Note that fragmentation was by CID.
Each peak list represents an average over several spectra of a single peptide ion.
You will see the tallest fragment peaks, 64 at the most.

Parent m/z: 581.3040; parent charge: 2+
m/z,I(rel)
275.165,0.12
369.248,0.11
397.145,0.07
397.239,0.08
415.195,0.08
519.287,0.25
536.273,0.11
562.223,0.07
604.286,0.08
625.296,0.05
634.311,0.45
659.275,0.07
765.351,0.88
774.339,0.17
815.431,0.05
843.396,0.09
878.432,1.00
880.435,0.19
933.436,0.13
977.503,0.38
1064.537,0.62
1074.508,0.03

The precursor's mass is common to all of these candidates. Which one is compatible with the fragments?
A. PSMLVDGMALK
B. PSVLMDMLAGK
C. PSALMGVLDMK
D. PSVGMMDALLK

Choice B, PSVLMDMLAGK. Per candidate, the matched b and y ions number 4 for A, 9 for B, 2 for C and 3 for D.

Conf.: firm, 99%
Explained peaks:
275.165 y3
369.248 a4
397.239 b4
519.287 y5
625.296 b6-18
634.311 y6
765.351 y7
774.339 b7
878.432 y8
977.503 y9
1064.537 y10